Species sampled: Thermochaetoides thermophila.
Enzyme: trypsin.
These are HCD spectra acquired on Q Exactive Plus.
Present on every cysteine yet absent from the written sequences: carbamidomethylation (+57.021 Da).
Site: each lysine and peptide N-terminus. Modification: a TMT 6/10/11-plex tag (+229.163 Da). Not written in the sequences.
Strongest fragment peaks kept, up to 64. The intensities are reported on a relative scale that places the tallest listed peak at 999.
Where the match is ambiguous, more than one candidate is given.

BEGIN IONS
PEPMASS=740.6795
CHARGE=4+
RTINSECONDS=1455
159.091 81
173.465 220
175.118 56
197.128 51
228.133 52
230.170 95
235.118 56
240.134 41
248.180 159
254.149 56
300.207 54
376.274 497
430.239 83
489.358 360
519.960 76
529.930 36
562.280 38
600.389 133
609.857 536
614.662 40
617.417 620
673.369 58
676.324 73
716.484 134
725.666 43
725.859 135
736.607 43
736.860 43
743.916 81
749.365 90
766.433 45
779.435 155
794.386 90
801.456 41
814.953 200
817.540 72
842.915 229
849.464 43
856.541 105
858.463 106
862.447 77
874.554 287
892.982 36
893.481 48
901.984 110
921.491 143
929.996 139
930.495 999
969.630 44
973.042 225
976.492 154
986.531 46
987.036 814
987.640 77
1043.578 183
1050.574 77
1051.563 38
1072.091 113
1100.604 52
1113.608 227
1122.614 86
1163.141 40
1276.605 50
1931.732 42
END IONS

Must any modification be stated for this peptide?
No, there is none to report.

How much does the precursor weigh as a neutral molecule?
2958.689 Da. Working: subtract the proton mass 1.00728 from the m/z, then multiply by 4.

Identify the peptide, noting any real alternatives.
NDTLTSKPGNAASSGILGTVQIK
Match probability: 99%

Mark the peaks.
- 376.274: y1
- 489.358: y2
- 617.417: y3
- 716.484: y4
- 817.540: y5
- 874.554: y6
- 987.640: y7
- 673.369: b4
- 609.857: b7 2+
- 743.916: b10 2+
- 779.435: b11 2+
- 814.953: b12 2+
- 858.463: b13 2+
- 901.984: b14 2+
- 930.495: b15 2+
- 987.036: b16 2+
- 1043.578: b17 2+
- 1072.091: b18 2+
- 1122.614: b19 2+
- 600.389: y3-NH3
- 856.541: y6-H2O
- 969.630: y7-H2O
- 849.464: b13-H2O 2+
- 892.982: b14-H2O 2+
- 921.491: b15-H2O 2+
- 1113.608: b19-H2O 2+
- 1163.141: b20-H2O 2+
- 228.133: int VQ
- 230.170: tag ion
- 893.481: b14-H2O 2+ 13C

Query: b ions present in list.
b4, b7, b10, b11, b12, b13, b14, b15, b16, b17, b18 and b19.